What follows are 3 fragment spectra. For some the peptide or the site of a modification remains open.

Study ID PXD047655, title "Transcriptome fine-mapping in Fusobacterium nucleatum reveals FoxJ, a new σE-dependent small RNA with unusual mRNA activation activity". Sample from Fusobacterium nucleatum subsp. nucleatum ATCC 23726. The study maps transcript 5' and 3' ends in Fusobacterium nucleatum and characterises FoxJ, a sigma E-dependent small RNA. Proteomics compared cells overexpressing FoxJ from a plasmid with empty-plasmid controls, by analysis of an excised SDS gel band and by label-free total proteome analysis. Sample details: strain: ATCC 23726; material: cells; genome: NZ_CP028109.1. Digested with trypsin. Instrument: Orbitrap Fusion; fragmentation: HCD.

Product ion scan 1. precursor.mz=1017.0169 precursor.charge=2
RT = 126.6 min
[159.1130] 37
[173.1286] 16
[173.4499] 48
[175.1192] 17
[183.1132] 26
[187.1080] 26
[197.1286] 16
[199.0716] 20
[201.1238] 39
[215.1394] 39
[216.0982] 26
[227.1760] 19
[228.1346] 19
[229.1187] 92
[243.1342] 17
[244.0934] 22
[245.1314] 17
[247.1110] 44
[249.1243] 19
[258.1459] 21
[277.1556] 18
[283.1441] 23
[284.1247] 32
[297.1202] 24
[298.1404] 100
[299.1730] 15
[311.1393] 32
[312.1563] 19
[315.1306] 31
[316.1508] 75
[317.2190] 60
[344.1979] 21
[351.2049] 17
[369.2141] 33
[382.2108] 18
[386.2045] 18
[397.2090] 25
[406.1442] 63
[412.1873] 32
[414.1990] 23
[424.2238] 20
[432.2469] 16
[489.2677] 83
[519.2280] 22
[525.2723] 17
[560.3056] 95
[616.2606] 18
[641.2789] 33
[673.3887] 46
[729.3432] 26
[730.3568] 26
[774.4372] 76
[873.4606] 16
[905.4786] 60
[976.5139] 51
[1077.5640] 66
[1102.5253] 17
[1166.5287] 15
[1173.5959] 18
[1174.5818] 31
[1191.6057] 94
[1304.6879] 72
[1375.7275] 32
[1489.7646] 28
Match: LDSVENALNTAMTLAGN[+0.9840]GIK
Match probability: 50%
Other candidates: LDSVENAINTAMTLAGN[+0.9840]GIK (confidence 50%)
I/L variants: identical fragment masses.
Peak identities (best match):
- b3-H2O, 298.14
- y6, 560.31
- y12, 1191.61
- b2, 229.12
- y5, 489.27
- y8, 774.44
- b3, 316.15
- y13, 1304.69
- y11, 1077.56
- y9, 905.48
- y3, 317.22
- y10, 976.51
- y7, 673.39
- a2, 201.12
- TL internal, 215.14
- SV-CO internal, 159.11
- b6-NH3, 641.28
- y14, 1375.73
- ENA internal, 315.13
- y12-NH3, 1174.58
- y15, 1489.76
- SV internal, 187.11
- b7, 729.34
- NT internal, 216.10
- b4-H2O, 397.21
- ENA-H2O internal, 297.12
- VENA internal, 414.20
- EN internal, 244.09
- LN internal, 228.13
- y12-H2O, 1173.60
- TL-H2O internal, 197.13
- y4, 432.25
- NAL internal, 299.17

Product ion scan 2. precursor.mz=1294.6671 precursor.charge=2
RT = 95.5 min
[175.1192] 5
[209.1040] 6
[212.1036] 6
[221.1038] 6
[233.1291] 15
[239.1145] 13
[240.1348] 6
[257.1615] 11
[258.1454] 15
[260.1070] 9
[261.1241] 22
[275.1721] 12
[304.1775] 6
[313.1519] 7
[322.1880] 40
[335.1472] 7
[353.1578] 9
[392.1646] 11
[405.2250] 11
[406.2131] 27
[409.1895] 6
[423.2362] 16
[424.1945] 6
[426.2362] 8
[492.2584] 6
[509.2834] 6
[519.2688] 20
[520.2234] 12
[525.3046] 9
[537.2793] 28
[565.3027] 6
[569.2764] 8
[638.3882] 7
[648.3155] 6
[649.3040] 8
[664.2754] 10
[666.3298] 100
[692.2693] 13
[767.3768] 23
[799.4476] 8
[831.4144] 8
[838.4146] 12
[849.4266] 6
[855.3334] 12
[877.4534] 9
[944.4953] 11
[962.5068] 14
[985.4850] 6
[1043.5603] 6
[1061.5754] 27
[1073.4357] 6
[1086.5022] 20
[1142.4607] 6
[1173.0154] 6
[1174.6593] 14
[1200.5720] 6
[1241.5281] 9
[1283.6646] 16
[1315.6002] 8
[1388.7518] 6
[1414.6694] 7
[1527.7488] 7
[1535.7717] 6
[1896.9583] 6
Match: IAHTNPNTLVIVDNTFATPYMQK
Match probability: 70%
Other candidates: LAHTNPNTLVIVDNTFATPYMQK (confidence 30%)
I/L variants: identical fragment masses.
Peak identities (best match):
- y5, 666.33
- b3, 322.19
- b5, 537.28
- b10, 1061.58
- y3, 406.21
- y6, 767.38
- PY internal, 261.12
- b5-H2O, 519.27
- b4, 423.24
- y2-NH3, 258.15
- PY-CO internal, 233.13
- b9, 962.51
- b11, 1174.66
- HT internal, 239.11
- y7, 838.41
- PYMQ internal, 520.22
- y2, 275.17
- b4-H2O, 405.23
- b9-H2O, 944.50
- y2-H2O, 257.16
- PYM internal, 392.16
- HTN internal, 353.16
- MQ internal, 260.11
- PNTLV internal, 525.30
- PNTL internal, 426.24
- y11, 1315.60
- y4, 569.28
- b8-H2O, 831.41
- y5-NH3, 649.30
- y13, 1527.75
- HTN-H2O internal, 335.15
- PNTLVI internal, 638.39
- TNP internal, 313.15
- y12, 1414.67
- b10-H2O, 1043.56
- AH internal, 209.10
- HT-H2O internal, 221.10
- b8, 849.43
- b3-H2O, 304.18
- NP internal, 212.10
- y10, 1200.57
- a5, 509.28
- b13, 1388.75
- AHTN internal, 424.19
- y8, 985.49

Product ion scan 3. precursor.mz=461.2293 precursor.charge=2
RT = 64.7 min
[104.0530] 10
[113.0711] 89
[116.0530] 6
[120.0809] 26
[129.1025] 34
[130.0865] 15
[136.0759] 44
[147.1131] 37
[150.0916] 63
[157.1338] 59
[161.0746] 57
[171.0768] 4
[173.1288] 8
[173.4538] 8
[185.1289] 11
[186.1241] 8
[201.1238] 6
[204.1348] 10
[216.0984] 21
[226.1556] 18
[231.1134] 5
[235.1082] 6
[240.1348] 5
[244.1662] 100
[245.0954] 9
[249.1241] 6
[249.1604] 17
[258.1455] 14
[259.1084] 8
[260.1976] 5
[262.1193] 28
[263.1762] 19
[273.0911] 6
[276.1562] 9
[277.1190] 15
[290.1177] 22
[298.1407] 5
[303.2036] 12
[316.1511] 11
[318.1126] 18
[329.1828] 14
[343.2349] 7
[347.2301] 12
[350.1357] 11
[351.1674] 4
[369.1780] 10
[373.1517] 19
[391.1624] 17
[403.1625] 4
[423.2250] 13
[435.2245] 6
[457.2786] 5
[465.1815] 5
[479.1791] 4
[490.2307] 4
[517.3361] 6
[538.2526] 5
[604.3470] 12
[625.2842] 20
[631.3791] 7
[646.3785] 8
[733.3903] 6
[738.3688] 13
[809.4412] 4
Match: [+57.0215]-MEFNVPK
Match probability: 75%
Other candidates: M[+57.0215]EFNVPK (confidence 15%)
The fragments leave the site open.
Peak identities (best match):
- y2, 244.17
- a1, 161.07
- y1, 147.11
- y1-H2O, 129.10
- F immonium, 120.08
- a2, 290.12
- EFN-H2O internal, 373.15
- b2, 318.11
- y2-H2O, 226.16
- EFN internal, 391.16
- y1-NH3, 130.09
- y5, 604.35
- M immonium, 104.05
- y3, 343.23
- y6, 733.39
- y4, 457.28
- b3, 465.18
- EFNV internal, 490.23